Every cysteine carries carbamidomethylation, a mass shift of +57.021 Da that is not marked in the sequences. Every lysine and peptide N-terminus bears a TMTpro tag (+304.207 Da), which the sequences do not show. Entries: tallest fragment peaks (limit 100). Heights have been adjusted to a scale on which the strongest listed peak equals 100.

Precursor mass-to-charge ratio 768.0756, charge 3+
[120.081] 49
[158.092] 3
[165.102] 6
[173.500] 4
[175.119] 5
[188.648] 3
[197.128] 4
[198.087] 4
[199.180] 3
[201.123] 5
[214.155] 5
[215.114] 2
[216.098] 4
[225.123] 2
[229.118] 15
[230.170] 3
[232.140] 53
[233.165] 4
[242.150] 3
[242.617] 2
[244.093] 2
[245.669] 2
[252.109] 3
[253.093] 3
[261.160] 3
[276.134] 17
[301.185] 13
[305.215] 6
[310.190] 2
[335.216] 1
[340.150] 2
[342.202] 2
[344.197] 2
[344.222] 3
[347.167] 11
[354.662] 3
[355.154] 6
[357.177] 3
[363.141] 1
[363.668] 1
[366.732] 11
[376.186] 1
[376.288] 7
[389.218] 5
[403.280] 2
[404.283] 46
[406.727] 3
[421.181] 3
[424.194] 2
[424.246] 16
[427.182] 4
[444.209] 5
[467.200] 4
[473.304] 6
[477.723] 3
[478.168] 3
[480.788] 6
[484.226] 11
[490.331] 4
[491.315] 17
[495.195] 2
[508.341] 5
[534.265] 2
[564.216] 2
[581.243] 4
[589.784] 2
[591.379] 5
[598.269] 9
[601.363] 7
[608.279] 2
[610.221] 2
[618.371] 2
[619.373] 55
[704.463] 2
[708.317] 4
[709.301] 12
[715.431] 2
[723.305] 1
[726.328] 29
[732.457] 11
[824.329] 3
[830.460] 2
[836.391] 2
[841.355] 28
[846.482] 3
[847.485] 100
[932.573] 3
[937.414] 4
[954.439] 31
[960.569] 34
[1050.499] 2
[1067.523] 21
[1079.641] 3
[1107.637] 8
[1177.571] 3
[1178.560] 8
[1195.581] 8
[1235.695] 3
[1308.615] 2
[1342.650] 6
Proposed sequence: VSQLDLFQLLDQNHDGR (confidence 99%)
Molecular formula: C94[13C]7H161N27[15N]2O32
Theoretical neutral mass: 2301.2038 Da
Explained intensity: 86%
Bond coverage: 16 of 16
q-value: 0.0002
Stretches of unproven order: none
Peak assignments:
imm F: 120.08
y1-17: 158.09
y1: 175.12
int. SQ-18: 198.09
int. LD-28: 201.12
int. QL-28: 214.16
y2-17: 215.11
int. SQ: 216.10
int. LD: 229.12
y2: 232.14
int. LF-28: 233.17
int. QL: 242.15
y4(2+): 242.62
int. DQ: 244.09
int. NH: 252.11
int. HD: 253.09
int. LF: 261.16
int. FQ: 276.13
tag ion: 305.22
int. LDL: 342.20
y3: 347.17
y6-18(2+): 354.66
y6-17(2+): 355.15
int. QLD: 357.18
y6(2+): 363.67
int. DLF: 376.19
a1: 376.29
int. LFQ: 389.22
b1: 404.28
y7(2+): 421.18
int. SQLD: 444.21
y4-17: 467.20
b2-18: 473.30
y8(2+): 477.72
y4: 484.23
b2: 491.32
int. DQNH: 495.20
y9(2+): 534.27
y5-17: 581.24
y10-17(2+): 589.78
a3: 591.38
y5: 598.27
b3-18: 601.36
b3: 619.37
a4: 704.46
y6-18: 708.32
y6-17: 709.30
b4-17: 715.43
y6: 726.33
b4: 732.46
y7-17: 824.33
b5-17: 830.46
y7: 841.36
b5: 847.49
a6: 932.57
y8-17: 937.41
y8: 954.44
b6: 960.57
y9-17: 1050.50
y9: 1067.52
a7: 1079.64
b7: 1107.64
y10-18: 1177.57
y10-17: 1178.56
y10: 1195.58
b8: 1235.70
y11: 1342.65

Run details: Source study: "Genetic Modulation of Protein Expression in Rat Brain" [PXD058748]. Source organism: Rattus norvegicus. Sample details: material: whole brain. The peptides come from proteins digested with trypsin. The instrument in this experiment was Orbitrap Fusion; ions were fragmented by HCD.